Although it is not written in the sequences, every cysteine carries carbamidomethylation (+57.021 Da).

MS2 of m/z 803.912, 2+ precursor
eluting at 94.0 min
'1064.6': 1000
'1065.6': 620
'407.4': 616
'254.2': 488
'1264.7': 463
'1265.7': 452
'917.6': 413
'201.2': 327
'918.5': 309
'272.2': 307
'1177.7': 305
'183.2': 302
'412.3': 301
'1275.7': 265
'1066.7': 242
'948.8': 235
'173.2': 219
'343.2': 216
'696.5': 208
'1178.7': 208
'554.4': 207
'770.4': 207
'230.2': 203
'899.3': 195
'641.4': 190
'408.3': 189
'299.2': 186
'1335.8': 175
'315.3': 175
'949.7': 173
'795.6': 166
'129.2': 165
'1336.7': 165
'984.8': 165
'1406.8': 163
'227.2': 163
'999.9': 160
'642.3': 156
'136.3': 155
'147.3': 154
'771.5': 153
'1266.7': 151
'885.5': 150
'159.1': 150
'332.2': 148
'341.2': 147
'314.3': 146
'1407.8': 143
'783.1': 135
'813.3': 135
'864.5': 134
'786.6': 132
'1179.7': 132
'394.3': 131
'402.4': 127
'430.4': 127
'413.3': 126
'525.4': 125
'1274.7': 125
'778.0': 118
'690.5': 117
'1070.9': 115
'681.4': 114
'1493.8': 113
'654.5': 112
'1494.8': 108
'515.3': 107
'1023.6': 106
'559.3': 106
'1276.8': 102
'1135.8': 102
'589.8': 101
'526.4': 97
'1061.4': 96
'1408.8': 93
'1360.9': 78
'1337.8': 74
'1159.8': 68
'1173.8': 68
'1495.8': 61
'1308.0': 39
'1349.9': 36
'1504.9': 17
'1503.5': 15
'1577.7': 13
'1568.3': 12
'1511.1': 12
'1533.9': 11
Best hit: ISAASIFFESFPYK (confident, 99%)
Explained intensity: 59% | Bonds covered: 12 of 13 | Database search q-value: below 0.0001 | Precursor neutral mass: 1605.809 Da | Order taken from the database: P12-Y13
Ion assignments:
129.2  y1-H2O
136.3  imm Y
147.3  y1
173.2  a2
183.2  b2-H2O
201.2  b2
254.2  b3-H2O
272.2  b3
315.3  a4
343.2  b4
407.4  y3
408.3  y3 M+1
412.3  b5-H2O
430.4  b5
515.3  a6
525.4  b6-H2O
554.4  y4
641.4  y5
690.5  b7
770.4  y6
917.6  y7
918.5  y7 M+1
1064.6  y8
1065.6  y8 M+1
1159.8  y9-H2O
1177.7  y9
1178.7  y9 M+1
1264.7  y10
1265.7  y10 M+1
1335.8  y11
1336.7  y11 M+1
1406.8  y12
1407.8  y12 M+1
1493.8  y13
1494.8  y13 M+1

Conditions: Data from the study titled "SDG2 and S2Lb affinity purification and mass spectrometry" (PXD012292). The sample was taken from Arabidopsis thaliana. Experimental condition: material: seedlings; time: 10 days old. Enzyme: trypsin. Instrument = Orbitrap Fusion. Low-resolution MS/MS; allow 0.5 m/z on fragment masses.